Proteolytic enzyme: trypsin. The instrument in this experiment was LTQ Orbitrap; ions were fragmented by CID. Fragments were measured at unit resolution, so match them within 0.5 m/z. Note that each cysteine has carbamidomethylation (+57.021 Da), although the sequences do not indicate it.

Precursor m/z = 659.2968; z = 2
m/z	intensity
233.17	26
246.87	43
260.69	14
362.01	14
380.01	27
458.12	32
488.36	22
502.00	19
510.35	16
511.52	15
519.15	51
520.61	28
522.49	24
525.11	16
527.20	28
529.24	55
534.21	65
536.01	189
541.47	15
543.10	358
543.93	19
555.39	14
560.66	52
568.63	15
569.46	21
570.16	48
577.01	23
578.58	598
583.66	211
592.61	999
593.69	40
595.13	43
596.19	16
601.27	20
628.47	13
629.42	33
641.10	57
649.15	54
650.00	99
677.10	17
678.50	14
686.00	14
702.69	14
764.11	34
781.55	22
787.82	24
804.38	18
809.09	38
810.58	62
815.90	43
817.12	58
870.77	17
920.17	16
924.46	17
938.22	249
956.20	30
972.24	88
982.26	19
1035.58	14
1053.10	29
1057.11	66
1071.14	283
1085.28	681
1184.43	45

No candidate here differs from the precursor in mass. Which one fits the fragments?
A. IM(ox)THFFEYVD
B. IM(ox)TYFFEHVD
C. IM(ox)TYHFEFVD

It is C, IM(ox)TYHFEFVD. Compare the matched b and y ions: 11 for A, 11 for B and 14 for C.

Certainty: secure, 99%
Fragment assignments: 380.01 is y3, 529.24 is y8 2+, 543.10 is b8 2+, 583.66 is b9-H2O 2+, 592.61 is b9 2+, 650.00 is parent-H2O 2+, 809.09 is b6, 938.22 is b7, 956.20 is y7, 1085.28 is b8, 1184.43 is b9